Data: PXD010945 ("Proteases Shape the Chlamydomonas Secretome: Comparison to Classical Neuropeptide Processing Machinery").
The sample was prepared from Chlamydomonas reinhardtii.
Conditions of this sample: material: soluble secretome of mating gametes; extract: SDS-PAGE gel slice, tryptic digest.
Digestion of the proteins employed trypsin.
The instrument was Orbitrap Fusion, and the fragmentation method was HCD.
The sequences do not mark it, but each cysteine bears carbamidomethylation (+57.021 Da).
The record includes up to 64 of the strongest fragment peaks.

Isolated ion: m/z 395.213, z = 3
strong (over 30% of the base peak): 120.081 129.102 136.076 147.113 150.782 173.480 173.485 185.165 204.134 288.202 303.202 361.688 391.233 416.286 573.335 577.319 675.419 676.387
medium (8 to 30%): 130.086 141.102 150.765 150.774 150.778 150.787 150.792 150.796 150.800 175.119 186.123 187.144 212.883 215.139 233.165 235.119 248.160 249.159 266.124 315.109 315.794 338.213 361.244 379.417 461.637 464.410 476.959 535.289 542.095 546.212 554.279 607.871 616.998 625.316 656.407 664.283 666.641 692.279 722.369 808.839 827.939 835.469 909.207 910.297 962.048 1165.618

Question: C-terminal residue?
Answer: Lysine, i.e. K.

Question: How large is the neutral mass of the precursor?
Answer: A neutral mass of 1182.617 Da follows from (m/z − 1.00728) × 3.

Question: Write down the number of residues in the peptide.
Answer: Peptide length = 11 residues.

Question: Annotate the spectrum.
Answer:
147.113: y1 +K
204.134: y2 +G
303.202: y3 +V
416.286: y4 +L
835.469: y8
535.289: y10²⁺ +PH
129.102: y1-H2O
130.086: y1-NH3
186.123: y2-H2O
120.081: immonium F

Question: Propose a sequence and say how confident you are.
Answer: NPHQSGFLVGK [confident]

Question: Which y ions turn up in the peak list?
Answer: y1, y2, y3, y4, y8 and y10.